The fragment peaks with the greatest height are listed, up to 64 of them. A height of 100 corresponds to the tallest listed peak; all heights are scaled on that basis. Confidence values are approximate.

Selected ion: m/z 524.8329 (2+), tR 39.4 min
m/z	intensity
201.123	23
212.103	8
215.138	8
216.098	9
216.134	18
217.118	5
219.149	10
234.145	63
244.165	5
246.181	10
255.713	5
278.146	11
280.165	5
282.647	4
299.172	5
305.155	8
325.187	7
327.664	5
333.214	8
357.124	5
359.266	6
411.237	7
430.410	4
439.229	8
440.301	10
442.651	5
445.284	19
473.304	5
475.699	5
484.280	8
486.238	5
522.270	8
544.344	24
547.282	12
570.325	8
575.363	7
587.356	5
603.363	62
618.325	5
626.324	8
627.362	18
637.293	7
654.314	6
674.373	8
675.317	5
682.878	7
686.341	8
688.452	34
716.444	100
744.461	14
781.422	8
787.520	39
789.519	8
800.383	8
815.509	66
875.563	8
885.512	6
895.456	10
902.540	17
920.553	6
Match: [Carbamidomethyl]-LLRYLSVK
Match confidence: 60%
Neutral mass: 1047.651 Da
Fragment annotation: 246.18 is y2 | 333.21 is y3 | 440.30 is b3 | 603.36 is b4 | 716.44 is b5 | 902.54 is b7 | 215.14 is y4-NH3++ | 885.51 is b7-NH3 | 575.36 is a4 | 688.45 is a5

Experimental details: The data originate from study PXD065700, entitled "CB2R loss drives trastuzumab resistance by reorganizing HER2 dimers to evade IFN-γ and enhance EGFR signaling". Sample: Homo sapiens. Cell lysis in GST buffer, co-immunoprecipitation (G-Sepharose or anti-HA beads), SDS-PAGE, in-gel trypsin digestion; nano Easy-nLC 1000 C18, 102-min gradient, Q Exactive DDA top 15; Mascot/Proteome Discoverer search. Experimental condition: strain: HEK293T; material: cells; genotype: wild type. Proteolytic enzyme: trypsin. The fragmentation method was HCD, and the measurements were made on Q Exactive.